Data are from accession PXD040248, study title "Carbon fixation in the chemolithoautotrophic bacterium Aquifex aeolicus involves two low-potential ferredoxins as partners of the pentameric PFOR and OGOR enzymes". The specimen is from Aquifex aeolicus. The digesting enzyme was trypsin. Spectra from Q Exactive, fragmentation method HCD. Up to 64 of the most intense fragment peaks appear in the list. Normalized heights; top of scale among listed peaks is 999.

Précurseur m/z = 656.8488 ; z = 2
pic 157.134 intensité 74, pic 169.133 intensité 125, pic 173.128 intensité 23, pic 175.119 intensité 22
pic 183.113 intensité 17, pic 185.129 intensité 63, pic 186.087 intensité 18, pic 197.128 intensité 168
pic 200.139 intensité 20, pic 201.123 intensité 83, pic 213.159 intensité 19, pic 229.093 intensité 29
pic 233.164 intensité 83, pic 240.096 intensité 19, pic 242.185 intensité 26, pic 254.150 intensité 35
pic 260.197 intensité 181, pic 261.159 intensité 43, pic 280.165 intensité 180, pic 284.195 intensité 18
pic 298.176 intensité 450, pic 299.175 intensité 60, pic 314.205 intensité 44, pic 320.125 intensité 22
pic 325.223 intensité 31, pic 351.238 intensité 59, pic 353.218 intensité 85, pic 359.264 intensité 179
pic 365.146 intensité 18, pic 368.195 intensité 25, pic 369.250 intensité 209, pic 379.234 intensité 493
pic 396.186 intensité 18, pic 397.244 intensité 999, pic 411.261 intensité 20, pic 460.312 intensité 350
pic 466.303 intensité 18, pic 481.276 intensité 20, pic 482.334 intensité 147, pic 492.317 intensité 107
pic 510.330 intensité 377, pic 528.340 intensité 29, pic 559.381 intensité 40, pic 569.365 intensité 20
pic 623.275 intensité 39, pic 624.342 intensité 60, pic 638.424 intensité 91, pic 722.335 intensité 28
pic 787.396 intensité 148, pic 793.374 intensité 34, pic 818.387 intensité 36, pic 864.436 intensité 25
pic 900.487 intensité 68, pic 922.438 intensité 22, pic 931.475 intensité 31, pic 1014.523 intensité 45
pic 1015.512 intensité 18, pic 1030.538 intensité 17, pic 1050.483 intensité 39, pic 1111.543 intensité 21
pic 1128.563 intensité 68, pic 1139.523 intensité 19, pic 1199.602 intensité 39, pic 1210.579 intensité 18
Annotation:
260.197: y2
624.342: y5
787.396: y6
900.487: y7
1014.523: y8
1128.563: y9
1199.602: y10
185.129: b2
299.175: b3
242.185: y2-H2O
1111.543: y9-NH3
396.186: b4-NH3
157.134: a2
Best candidate: LANNLYNSYLK, 0.90
Monoisotopic mass: 1311.6823 Da
Matched intensity: 15%
Protein's organism: Aquifex aeolicus
Order not fixed by the main ion series: N7-Y9, L10-K11